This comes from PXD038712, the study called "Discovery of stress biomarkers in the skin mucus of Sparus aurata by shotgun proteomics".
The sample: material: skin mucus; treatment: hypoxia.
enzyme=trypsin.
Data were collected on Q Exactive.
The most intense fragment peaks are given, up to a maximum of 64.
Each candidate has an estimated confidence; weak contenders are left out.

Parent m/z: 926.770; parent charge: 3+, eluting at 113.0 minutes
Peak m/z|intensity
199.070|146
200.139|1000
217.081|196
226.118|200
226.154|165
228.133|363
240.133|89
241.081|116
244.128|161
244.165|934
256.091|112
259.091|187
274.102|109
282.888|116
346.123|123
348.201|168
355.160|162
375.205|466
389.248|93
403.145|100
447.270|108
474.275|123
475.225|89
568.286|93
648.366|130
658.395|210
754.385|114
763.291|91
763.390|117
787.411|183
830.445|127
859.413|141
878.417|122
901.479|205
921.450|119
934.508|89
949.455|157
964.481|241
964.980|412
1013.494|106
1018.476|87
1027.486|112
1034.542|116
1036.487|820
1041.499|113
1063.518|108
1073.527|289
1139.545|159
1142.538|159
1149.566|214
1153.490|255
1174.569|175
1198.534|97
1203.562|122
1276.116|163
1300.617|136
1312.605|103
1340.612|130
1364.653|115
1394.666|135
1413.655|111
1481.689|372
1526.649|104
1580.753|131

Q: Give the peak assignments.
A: 244.165: y_2 | 375.205: y_3 | 474.275: y_4 | 658.395: y_6 | 830.445: y_8 | 901.479: y_9 | 1073.527: y_11 | 1174.569: y_12 | 1394.666: y_14 | 1481.689: y_15 | 1580.753: y_16 | 859.413: y_17^2 | 964.481: y_19^2 | 1203.562: y_23^2 | 244.128: b_3 | 1198.534: b_11 | 226.154: y_2-18 | 226.118: b_3-18 | 355.160: b_4-18 | 256.091: internal-GSE-18 | 274.102: internal-GSE | 346.123: internal-SEE | 348.201: internal-PLH | 403.145: internal-GSEE | 447.270: internal-PLHV | 964.980: y_19^2 13C

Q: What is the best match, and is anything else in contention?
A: VGSEEEGYPLHVSGYTGDAGDALVMPK
Match confidence: firm

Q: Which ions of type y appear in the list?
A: y2, y3, y4, y6, y8, y9, y11, y12, y14, y15, y16, y17, y19 and y23.

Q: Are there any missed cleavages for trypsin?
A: No missed sites.